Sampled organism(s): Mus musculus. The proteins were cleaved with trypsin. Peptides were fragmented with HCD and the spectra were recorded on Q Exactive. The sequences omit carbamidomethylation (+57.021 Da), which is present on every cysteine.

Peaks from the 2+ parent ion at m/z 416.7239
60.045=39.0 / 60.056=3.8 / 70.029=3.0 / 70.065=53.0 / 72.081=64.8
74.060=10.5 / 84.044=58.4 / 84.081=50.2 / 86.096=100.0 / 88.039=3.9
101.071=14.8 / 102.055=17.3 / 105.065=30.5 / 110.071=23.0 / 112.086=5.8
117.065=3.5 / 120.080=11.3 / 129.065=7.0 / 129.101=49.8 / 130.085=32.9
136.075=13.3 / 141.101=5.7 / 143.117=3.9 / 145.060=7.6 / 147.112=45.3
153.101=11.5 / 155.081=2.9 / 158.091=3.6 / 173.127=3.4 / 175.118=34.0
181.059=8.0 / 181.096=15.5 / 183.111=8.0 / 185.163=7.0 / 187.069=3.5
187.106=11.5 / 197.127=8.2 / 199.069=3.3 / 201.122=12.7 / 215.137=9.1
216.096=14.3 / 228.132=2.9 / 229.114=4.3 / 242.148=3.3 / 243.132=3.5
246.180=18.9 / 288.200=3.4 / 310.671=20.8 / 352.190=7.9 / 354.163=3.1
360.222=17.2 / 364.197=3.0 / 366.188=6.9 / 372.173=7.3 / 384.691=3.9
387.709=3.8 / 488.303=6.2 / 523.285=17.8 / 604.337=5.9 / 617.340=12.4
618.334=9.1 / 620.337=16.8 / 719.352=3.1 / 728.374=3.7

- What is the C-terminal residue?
  K, that is, lysine.

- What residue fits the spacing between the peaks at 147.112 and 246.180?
  Taking the difference yields 99.068, in agreement with valine (V), residue mass 99.068.

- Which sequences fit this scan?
  SQELEVK, high, 95%

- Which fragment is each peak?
  a1+ 60.045
immonium V 72.081
immonium E-H2O 84.044
immonium K-NH3 84.081
immonium L/I 86.096
immonium Q 101.071
immonium E 102.055
y1-H2O+ 129.101
y1-NH3+ 130.085
y1+ 147.112
b2-NH3+ 199.069
b2+ 216.096
y2+ 246.180
internal ELE-H2O 354.163
y6-H2O++ 364.197
internal ELE 372.173
y4+ 488.303
y5+ 617.340
y6-NH3+ 728.374

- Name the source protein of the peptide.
  Cytoplasmic dynein 1 heavy chain 1 (Dync1h1, Q9JHU4), residues 3224 to 3230.